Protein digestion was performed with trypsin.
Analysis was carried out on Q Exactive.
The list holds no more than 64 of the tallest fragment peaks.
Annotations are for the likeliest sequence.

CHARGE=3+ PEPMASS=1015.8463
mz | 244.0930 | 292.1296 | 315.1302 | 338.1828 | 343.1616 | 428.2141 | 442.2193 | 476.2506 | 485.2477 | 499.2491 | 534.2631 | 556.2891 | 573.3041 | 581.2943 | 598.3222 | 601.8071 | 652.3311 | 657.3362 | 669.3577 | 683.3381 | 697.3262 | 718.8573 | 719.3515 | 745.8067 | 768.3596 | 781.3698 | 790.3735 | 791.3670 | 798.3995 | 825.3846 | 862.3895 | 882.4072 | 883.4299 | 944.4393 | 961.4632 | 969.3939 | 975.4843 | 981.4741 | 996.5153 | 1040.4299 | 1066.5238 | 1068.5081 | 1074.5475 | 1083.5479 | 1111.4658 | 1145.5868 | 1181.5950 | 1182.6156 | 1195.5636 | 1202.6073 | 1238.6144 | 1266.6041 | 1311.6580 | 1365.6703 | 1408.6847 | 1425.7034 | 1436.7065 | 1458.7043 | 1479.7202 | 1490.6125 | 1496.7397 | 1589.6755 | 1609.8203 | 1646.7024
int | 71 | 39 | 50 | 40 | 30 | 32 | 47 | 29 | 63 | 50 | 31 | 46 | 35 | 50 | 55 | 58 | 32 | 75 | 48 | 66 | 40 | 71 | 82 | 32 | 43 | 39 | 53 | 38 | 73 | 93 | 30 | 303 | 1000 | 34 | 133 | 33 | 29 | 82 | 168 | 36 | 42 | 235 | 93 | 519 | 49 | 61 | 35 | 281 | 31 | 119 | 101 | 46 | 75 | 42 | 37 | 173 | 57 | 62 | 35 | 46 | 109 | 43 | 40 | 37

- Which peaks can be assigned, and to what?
  y2 338.18, y3 485.25, y4 556.29, y5 657.34, y7 883.43, y7^2+ 442.22, y8 996.52, y9 1083.55, y10 1182.62, y11 1311.66, y12 1425.70, y13 1496.74, y14 1609.82, b6 598.32, b7 669.36, b8 798.40, b9 961.46, b10 1074.55, b11 1145.59, b12 1202.61, b13 1365.67, b14 1436.71, y9-NH3 1066.52, y12-NH3 1408.68, y13-NH3 1479.72, b6-NH3 581.29, b7-NH3 652.33, b8-NH3 781.37, b9-NH3 944.44, int EN 244.09, int AGY 292.13, int ENA 315.13, int NEV 343.16, int AIEN 428.21

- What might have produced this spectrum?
  VAIENAAEYIAGYALANEVSLPETAFYR
Conf.: very strong, 99%

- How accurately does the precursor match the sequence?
  Taking 1015.8450 as the calculated m/z, the error equals +1.3 ppm.

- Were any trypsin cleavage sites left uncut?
  There are none.